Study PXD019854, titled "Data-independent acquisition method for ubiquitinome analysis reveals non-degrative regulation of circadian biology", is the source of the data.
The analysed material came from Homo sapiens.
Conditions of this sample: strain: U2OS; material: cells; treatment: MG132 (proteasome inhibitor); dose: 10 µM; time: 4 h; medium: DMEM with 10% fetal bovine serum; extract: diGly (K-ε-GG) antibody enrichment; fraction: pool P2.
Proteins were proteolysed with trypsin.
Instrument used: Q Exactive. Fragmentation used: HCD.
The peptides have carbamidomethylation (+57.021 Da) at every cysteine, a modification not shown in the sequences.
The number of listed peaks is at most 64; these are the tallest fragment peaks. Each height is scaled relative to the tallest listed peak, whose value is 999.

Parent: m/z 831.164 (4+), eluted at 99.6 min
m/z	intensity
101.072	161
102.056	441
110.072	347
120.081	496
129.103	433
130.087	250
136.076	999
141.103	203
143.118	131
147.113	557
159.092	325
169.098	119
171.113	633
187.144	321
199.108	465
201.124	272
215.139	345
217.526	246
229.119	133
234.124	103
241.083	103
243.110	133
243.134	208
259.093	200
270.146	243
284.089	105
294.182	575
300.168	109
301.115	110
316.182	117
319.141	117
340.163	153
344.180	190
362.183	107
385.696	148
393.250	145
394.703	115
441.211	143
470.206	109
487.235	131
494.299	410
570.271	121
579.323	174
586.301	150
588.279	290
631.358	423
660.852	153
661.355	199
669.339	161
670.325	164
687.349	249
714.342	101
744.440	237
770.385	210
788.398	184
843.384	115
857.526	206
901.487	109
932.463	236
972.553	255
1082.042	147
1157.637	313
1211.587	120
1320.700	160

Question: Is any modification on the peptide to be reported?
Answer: Reportable modification: yes; a diglycine remnant of ubiquitin on K13.

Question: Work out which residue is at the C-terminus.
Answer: That is lysine (K).

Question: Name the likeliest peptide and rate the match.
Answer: TPAGNFVTLEEGK(gg)GDLEEYGQDLLHTVFK, firm

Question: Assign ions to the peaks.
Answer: 101.072 immonium Q, 102.056 immonium E, 110.072 immonium H, 120.081 immonium F, 129.103 y1-H2O, 130.087 y1-NH3, 136.076 immonium Y, 141.103 internal PA-CO, 147.113 y1, 169.098 internal PA, 171.113 a2, 187.144 internal TL-CO, 199.108 b2, 201.124 internal VT, 215.139 internal TL, 229.119 internal DL, 241.083 internal EE-H2O, 243.110 internal AGN, 243.134 internal LE, 259.093 internal EE, 270.146 b3, 294.182 y2, 300.168 internal GK(gg), 301.115 internal GQD, 316.182 y5 2+, 319.141 internal GNF, 340.163 internal PAGN, 393.250 y3, 441.211 b5, 487.235 internal PAGNF, 494.299 y4, 570.271 b6-H2O, 579.323 y10 2+, 586.301 internal PAGNFV, 588.279 b6, 631.358 y5, 660.852 y11 2+, 661.355 y11 2+ isotope, 669.339 b7-H2O, 670.325 b7-NH3, 687.349 b7, 744.440 y6, 770.385 b8-H2O, 788.398 b8, 857.526 y7, 901.487 b9, 932.463 y16 2+, 972.553 y8, 1082.042 y18 2+, 1157.637 y10, 1320.700 y11